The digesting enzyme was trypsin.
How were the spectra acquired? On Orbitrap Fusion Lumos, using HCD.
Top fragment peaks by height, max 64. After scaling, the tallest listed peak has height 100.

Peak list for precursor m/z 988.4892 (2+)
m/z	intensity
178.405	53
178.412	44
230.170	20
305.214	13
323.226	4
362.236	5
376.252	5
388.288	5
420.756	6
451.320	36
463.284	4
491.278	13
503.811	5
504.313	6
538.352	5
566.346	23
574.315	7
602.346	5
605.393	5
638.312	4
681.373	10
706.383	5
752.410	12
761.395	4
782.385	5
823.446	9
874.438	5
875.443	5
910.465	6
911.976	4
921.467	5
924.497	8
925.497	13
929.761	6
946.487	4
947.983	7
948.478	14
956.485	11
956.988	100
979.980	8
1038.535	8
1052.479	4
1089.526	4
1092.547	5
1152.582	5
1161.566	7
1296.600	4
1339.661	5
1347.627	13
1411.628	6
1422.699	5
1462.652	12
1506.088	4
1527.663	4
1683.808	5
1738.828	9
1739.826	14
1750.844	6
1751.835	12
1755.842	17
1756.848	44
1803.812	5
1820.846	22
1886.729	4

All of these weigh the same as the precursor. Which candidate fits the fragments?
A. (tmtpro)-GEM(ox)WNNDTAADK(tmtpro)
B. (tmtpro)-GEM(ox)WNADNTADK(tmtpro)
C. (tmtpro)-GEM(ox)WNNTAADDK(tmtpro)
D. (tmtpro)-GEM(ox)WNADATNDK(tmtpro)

C: (tmtpro)-GEM(ox)WNNTAADDK(tmtpro).

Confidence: high, 99%
Peaks accounted for:
451.320 y1+
566.346 y2+
681.373 y3+
752.410 y4+
823.446 y5+
924.497 y6+
1038.535 y7+
1152.582 y8+
362.236 b1+
491.278 b2+
638.312 b3+
1052.479 b6+
574.315 b3-CH4SO+
874.438 b5-CH4SO+
1089.526 b7-CH4SO+
463.284 a2+
956.485 parent-CH4SO++
979.980 parent-NH3++
305.214 whole tag
875.443 b5-CH4SO+ isotope